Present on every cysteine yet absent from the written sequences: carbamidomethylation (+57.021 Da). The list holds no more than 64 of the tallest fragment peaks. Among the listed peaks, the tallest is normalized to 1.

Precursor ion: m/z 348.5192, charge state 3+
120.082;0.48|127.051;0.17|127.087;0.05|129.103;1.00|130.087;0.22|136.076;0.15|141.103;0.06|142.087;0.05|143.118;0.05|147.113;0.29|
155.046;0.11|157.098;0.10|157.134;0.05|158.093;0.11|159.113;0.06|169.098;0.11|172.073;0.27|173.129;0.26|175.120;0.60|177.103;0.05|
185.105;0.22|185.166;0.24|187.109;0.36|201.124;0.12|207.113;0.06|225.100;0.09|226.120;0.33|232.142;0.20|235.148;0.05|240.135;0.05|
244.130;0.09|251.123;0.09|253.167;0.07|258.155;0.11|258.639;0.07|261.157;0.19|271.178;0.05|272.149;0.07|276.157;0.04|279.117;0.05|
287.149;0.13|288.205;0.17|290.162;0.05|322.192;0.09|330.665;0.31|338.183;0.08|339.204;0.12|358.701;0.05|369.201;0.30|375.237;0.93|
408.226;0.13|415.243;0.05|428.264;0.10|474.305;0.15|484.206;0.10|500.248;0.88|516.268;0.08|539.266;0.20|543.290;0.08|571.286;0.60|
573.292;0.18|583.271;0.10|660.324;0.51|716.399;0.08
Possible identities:
- GNVISGFHGR [very strong, 99%]
Modifications: none
Formula: C45H70N16O13
Calculated monoisotopic mass: 1042.5308 Da
Precursor mass error: +4.7 ppm
Bond coverage: 7 of 9
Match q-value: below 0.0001
Order not fixed by the main ion series: G1-N2, V3-I4
Fragment annotation:
- y1, 175.120
- y2, 232.142
- y3, 369.201
- y3^2, 185.105
- y4, 516.268
- y4^2, 258.639
- y5, 573.292
- y5^2, 287.149
- y6, 660.324
- y6^2, 330.665
- b2, 172.073
- y1-17, 158.093
- b2-17, 155.046
- imm(F), 120.082

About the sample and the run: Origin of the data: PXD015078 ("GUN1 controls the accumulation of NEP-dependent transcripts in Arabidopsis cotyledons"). The sample derives from Arabidopsis thaliana. The sample: strain: Col-0; genotype: wild type; material: seedlings (cotyledons); treatment: lincomycin; time: 6 days after sowing; extract: soluble protein fraction. Digestion: trypsin. MS/MS acquired on Q Exactive.